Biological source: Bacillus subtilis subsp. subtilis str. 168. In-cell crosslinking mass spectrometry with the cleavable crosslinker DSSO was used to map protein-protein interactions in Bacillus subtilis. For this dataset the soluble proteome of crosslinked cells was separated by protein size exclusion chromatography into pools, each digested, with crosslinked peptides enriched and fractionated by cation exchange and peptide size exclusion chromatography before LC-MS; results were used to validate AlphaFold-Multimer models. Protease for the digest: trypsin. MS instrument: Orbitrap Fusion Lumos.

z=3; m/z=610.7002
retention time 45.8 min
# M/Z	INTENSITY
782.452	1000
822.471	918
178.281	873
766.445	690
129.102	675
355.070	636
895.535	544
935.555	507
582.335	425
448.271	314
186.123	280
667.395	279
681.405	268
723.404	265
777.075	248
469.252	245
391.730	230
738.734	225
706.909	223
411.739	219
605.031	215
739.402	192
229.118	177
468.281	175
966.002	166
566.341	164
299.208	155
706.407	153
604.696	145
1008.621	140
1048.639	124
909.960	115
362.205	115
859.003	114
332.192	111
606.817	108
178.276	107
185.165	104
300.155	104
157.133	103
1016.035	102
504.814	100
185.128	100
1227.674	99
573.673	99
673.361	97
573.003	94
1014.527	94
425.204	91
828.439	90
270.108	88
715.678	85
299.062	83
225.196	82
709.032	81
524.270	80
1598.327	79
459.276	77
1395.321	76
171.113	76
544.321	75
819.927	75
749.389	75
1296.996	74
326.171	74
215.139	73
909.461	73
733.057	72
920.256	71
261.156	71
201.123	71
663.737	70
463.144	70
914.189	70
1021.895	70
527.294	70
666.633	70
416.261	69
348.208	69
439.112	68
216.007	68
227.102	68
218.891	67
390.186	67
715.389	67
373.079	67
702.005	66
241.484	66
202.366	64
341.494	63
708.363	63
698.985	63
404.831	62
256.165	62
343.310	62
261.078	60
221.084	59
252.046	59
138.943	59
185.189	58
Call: LGKPTPEVILTVLHAGGK
Est. probability: 99%
Precursor error: +0.7 ppm
Backbone bonds with an ion: 13 of 17
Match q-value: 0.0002
Protein's organism: Bacillus subtilis
Measured neutral mass: 1829.079 Da
Stretches of unproven order: P4-T5, P6-E7, G16-K18
Peak assignments:
129.102,y1-H2O+
171.113,b2+
186.123,y2-H2O+
201.123,internal TV
215.139,internal LT
227.102,internal PE
229.118,internal EV
261.156,y3+
299.208,b3+
326.171,internal PEV
332.192,y4+
362.205,b7++
391.730,y8++
411.739,b8++
425.204,internal PTPE
448.271,y9++
459.276,b9-H2O++
468.281,b9++
469.252,y5+
504.814,y10++
524.270,internal PTPEV
566.341,b11-H2O++
573.003,y17+++
582.335,y6+
604.696,p-H2O+++
605.031,p-H2O+++ isotope
667.395,y13++
681.405,y7+
723.404,b7+
766.445,y15++
782.452,y8+
822.471,b8+
859.003,y17++
895.535,y9+
935.555,b9+
1008.621,y10+
1048.639,b10+